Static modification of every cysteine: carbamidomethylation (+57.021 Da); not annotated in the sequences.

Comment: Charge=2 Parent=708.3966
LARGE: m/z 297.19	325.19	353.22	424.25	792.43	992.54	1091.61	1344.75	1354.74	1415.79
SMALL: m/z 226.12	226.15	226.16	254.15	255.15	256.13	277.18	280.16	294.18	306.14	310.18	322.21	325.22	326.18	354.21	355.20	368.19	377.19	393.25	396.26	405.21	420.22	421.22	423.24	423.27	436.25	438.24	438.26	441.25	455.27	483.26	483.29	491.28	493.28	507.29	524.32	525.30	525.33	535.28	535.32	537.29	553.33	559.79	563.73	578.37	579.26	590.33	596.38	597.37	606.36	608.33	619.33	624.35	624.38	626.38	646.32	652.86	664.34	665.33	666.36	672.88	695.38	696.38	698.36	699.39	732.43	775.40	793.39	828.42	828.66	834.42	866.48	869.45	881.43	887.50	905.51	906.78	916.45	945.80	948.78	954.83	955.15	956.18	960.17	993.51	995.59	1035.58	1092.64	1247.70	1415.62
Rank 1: APGVVSLPSGLQYK
Estimated probability: 0.99
PTMs: none | Chemical formula: C65H106N16O19 | Calculated monoisotopic mass: 1414.7820 Da | Precursor error: -2.4 ppm | Share of listed intensity explained: 65% | Cleavages seen: 11 of 13 | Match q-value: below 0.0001 | Protein: Peptidyl-prolyl cis-trans isomerase (CCNA_02889, A0A0H3CBQ0) | Position in protein: 52-65 | Neutral mass: 1414.779 Da
Annotation: b3 at 226.12; internal PGV at 254.15; a4 at 297.19; y2 at 310.18; b4 at 325.19; internal PGVV at 353.22; internal LPSG at 355.20; a5 at 396.26; b5 at 424.25; y3 at 438.24; internal PSGLQ at 483.26; b6-H2O at 493.28; internal PGVVSL at 553.33; a7 at 596.38; b7-H2O at 606.36; y5 at 608.33; y12++ at 624.35; b7 at 624.38; internal PSGLQY at 646.32; y13++ at 672.88; y6 at 695.38; precursor-H2O++ at 699.39; y7-NH3 at 775.40; y7 at 792.43; y8-H2O at 887.50; y8 at 905.51; y9 at 992.54; y10 at 1091.61; y12 at 1247.70; y13 at 1344.75; precursor at 1415.79

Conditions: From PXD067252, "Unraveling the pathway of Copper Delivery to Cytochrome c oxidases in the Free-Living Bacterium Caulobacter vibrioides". The sample was prepared from Caulobacter vibrioides NA1000. The sample: strain: NA1000; material: whole cells. For digestion, trypsin was used. The instrument in this experiment was timsTOF Pro.